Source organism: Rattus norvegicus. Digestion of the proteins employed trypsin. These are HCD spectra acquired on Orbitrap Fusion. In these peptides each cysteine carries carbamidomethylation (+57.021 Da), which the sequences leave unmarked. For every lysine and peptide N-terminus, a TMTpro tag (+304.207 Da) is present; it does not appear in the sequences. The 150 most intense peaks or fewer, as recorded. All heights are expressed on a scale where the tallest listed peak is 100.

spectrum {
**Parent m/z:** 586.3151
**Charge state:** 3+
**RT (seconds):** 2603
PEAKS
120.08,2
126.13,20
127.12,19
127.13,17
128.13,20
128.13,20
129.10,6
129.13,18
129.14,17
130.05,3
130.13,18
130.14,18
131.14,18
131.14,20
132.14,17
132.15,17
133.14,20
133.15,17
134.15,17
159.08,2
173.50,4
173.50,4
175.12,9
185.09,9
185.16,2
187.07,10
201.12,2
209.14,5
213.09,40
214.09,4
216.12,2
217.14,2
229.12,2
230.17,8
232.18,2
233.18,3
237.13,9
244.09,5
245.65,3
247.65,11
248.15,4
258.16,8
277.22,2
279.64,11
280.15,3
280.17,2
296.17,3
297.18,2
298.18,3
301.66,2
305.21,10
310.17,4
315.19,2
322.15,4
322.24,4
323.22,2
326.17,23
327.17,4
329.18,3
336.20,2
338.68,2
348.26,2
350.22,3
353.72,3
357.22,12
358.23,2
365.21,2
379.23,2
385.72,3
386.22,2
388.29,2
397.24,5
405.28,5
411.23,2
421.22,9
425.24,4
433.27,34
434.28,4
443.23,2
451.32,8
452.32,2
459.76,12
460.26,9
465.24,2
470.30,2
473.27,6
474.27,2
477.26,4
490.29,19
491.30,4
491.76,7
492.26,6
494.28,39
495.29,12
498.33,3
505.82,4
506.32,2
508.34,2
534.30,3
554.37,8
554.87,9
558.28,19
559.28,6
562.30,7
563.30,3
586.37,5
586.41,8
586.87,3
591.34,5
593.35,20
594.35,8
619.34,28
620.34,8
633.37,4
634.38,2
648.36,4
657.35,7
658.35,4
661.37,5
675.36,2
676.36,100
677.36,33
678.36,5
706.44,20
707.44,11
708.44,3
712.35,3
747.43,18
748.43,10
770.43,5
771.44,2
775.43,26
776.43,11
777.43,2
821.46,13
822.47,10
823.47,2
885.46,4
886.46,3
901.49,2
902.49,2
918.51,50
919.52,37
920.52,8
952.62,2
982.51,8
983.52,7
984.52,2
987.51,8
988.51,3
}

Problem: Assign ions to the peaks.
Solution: y1 at 175.12; y2 at 322.15; y3 at 421.22; y4 at 558.28; y4^2 at 279.64; y5 at 657.35; y5^2 at 329.18; y6 at 770.43; y6^2 at 385.72; y7 at 885.46; y7^2 at 443.23; y8 at 982.51; y8^2 at 491.76; b1 at 433.27; b2 at 490.29; b3 at 619.34; b4 at 676.36; b5 at 775.43; b7 at 987.51; y2-64 at 258.16; y3-64 at 357.22; y4-64 at 494.28; y4-64^2 at 247.65; y5-64 at 593.35; y5-64^2 at 297.18; y6-64 at 706.44; y6-64^2 at 353.72; y7-64 at 821.46; y7-64^2 at 411.23; y8-64 at 918.51; y8-64^2 at 459.76; b2-17 at 473.27; a1 at 405.28; a3 at 591.34; a4 at 648.36; a5 at 747.43; internal GEG at 244.09; internal PDL at 326.17; internal VHV at 336.20; internal LVH at 350.22; internal VPDL at 425.24; internal DLVH at 465.24; internal PDLVH at 562.30; internal PDLVHV at 661.37; intact tag at 305.21; reporter at 126.13; reporter at 127.12; reporter at 127.13; reporter at 128.13; reporter at 128.13; reporter at 129.13; reporter at 129.14; reporter at 130.13; reporter at 130.14; reporter at 131.14; reporter at 131.14; reporter at 132.14; reporter at 132.15; reporter at 133.14; reporter at 133.15; reporter at 134.15; y4-64^2+i at 248.15; y4^2+i at 280.15; internal PDL+i at 327.17; y3-64+i at 358.23; y6^2+i at 386.22; b1+i at 434.28; y8-64^2+i at 460.26; b2-17+i at 474.27; b2+i at 491.30; y8^2+i at 492.26; y4-64+i at 495.29; y4+i at 559.28; internal PDLVH+i at 563.30; y5-64+i at 594.35; b3+i at 620.34; y5+i at 658.35; b4+i at 677.36; b4+2i at 678.36; y6-64+i at 707.44; y6-64+2i at 708.44; a5+i at 748.43; y6+i at 771.44; b5+i at 776.43; b5+2i at 777.43; y7-64+i at 822.47; y7-64+2i at 823.47; y7+i at 886.46; y8-64+i at 919.52; y8-64+2i at 920.52; y8+i at 983.52; y8+2i at 984.52; b7+i at 988.51

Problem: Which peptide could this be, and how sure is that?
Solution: QGEGVPDLVHVM(ox)R
Estimated confidence: 99%
Could also be: none

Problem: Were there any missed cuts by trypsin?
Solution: None were missed.

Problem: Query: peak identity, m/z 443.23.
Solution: Ion: y7^2. m/z: 443.23. Corresponds to the last 7 residues (DLVHVMR), charge 2+.